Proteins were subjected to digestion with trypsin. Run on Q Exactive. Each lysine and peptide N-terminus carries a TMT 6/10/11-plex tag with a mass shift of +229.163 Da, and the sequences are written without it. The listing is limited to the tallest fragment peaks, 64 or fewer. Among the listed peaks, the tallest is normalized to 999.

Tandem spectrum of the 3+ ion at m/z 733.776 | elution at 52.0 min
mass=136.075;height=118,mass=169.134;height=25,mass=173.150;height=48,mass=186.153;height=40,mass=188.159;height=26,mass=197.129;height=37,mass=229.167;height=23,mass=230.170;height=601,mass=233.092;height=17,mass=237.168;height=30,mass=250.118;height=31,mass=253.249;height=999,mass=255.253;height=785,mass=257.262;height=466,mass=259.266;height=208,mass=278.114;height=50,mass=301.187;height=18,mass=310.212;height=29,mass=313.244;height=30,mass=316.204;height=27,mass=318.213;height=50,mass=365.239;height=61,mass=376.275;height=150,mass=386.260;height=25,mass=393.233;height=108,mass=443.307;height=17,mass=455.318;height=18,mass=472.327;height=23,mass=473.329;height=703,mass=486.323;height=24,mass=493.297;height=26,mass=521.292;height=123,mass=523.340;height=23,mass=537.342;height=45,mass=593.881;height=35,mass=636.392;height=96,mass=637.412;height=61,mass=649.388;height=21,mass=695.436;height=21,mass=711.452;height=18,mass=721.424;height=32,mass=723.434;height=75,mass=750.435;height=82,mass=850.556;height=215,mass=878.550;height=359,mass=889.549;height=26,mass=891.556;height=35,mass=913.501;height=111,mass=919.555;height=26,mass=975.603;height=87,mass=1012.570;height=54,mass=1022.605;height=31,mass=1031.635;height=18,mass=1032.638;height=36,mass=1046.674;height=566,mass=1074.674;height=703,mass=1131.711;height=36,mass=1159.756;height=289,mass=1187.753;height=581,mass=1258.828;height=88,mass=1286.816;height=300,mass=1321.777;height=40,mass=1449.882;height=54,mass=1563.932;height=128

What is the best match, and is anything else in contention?
YQKPVIVYNYPK - confident, 99%

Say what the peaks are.
136.075,Imm-Y
169.134,PV-CO internal
197.129,PV internal
230.170,intact tag
237.168,y2++
250.118,YN-CO internal
278.114,YN internal
310.212,PVI internal
365.239,a1
376.275,y1
393.233,b1
455.318,y2-H2O
473.329,y2
486.323,QK internal
493.297,a2
521.292,b2
636.392,y3
750.435,y4
850.556,a3
878.550,b3
913.501,y5
975.603,b4
1012.570,y6
1046.674,a5
1074.674,b5
1159.756,a6
1187.753,b6
1258.828,a7
1286.816,b7
1321.777,y9
1449.882,b8
1563.932,b9

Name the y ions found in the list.
y1, y2, y3, y4, y5, y6 and y9.

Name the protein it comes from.
asparagine--tRNA ligase (KIW84_070547, A0A9D4VGH7, Pisum sativum), residues 453 to 464.

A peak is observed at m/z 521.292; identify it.
m/z 521.292: b2, the first 2 residues (YQ), charge 1+.

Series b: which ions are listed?
b1, b2, b3, b4, b5, b6, b7, b8 and b9.